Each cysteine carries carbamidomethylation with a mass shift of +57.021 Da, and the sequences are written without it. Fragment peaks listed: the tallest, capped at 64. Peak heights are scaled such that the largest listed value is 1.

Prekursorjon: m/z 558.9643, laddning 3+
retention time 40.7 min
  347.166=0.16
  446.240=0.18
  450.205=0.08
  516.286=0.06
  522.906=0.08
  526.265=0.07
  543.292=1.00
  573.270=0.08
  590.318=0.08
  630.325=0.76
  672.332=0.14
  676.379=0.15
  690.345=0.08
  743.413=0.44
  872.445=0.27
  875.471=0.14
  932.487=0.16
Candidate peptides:
1) LVADFGSLELSPVDGR: 90%
Modifications: none
Elemental formula: C74H119N19O25
Mass error: +5.1 ppm
Matched intensity: 83%
Observed mass: 1673.871 Da
Annotation: 347.166 y3 | 446.240 y4 | 526.265 y5-NH3 | 543.292 y5 | 630.325 y6 | 672.332 b7-H2O | 690.345 b7 | 743.413 y7 | 872.445 y8 | 932.487 b9

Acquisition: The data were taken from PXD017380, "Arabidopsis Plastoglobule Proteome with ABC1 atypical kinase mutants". Sample species: Arabidopsis thaliana. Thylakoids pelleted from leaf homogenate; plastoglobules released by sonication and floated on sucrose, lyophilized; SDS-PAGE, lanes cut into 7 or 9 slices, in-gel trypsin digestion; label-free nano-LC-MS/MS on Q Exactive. Recorded for this sample: strain: Col-0; time: 2.5 weeks growth; medium: soil, 16 hour photoperiod. Enzyme used for proteolysis: trypsin. For these measurements the instrument was Q Exactive.